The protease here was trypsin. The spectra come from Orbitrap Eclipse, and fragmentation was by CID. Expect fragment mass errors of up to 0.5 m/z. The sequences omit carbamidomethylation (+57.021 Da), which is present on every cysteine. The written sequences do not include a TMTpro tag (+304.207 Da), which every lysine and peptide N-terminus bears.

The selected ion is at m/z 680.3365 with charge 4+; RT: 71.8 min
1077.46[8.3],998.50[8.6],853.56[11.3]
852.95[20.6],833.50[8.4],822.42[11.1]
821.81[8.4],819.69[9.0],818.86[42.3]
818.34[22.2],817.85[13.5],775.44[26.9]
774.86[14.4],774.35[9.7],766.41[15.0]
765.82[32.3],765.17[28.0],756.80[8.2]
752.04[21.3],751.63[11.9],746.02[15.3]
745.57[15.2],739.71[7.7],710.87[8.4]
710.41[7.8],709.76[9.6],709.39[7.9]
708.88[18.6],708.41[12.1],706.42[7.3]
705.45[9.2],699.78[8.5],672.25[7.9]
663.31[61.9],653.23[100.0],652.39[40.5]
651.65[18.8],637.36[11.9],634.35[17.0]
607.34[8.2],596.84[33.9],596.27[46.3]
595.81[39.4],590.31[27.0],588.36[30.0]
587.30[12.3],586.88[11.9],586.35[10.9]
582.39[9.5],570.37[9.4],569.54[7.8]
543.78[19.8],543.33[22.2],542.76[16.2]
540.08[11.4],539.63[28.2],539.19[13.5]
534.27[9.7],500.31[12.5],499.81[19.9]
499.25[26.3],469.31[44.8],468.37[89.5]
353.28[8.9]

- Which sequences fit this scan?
  TDLAQDEILDESSPDDTTPVPR
Certainty: confident

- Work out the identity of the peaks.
  468.37: y4
569.54: y5
586.35: y11++
708.41: y13++
765.17: y14++
634.35: b3
705.45: b4
833.50: b5
1077.46: b7
774.35: b11++
817.85: b12++
353.28: y3-H2O or b4++
652.39: b9++ or y6-H2O

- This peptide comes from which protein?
  Secreted subtilisin-like protease (KY5_1732, A0A291Q4P7), residues 342 to 363.